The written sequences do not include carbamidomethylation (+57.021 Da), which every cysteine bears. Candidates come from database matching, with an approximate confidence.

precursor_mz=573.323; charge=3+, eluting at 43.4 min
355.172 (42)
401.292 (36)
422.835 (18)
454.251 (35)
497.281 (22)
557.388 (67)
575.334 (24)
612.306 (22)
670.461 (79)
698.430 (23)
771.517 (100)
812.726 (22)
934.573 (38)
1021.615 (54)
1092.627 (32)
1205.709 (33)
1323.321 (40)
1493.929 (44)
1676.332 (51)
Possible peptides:
#1 ATPEQVASYTLK[+27.9949]LLR (0.90)
Monoisotopic mass: 1716.9410 Da
Cleavages seen: 7 of 14
Neutral mass: 1716.947 Da
Residues whose order the peaks leave open: A1-V6, L13-R15
Peak identities: y6 = 771.517, y5 = 670.461, y4 = 557.388, y8 = 1021.615, y7 = 934.573, y3 = 401.292, y9 = 1092.627, int PEQVAS = 612.306

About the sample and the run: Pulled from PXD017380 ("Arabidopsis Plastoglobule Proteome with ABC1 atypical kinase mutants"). The sample material stems from Arabidopsis thaliana. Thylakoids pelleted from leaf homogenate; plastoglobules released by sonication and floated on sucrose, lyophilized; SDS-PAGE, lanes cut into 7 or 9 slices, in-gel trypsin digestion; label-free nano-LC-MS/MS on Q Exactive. Sample details: strain: Col-0; time: 2.5 weeks growth; medium: soil, 16 hour photoperiod. Cleavage enzyme: trypsin. Instrument of acquisition: Q Exactive.